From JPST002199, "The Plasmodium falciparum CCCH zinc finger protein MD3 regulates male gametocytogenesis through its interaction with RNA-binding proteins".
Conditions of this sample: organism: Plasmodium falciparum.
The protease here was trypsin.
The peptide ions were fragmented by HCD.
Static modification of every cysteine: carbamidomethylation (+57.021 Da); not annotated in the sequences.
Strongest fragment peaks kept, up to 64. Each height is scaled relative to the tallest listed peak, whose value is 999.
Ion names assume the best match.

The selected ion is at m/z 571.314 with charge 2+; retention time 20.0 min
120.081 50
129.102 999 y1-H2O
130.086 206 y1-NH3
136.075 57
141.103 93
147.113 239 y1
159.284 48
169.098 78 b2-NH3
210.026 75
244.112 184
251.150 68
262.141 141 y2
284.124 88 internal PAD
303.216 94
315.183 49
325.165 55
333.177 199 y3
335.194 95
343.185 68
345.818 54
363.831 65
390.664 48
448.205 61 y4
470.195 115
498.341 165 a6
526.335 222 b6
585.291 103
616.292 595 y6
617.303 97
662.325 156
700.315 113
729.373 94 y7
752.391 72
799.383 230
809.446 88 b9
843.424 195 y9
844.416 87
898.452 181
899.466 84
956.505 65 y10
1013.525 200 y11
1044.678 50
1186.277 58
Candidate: KGIGGIPADADK
Probability: 99%
Formula: C49H84N14O17 | Theoretical neutral mass: 1140.6139 Da | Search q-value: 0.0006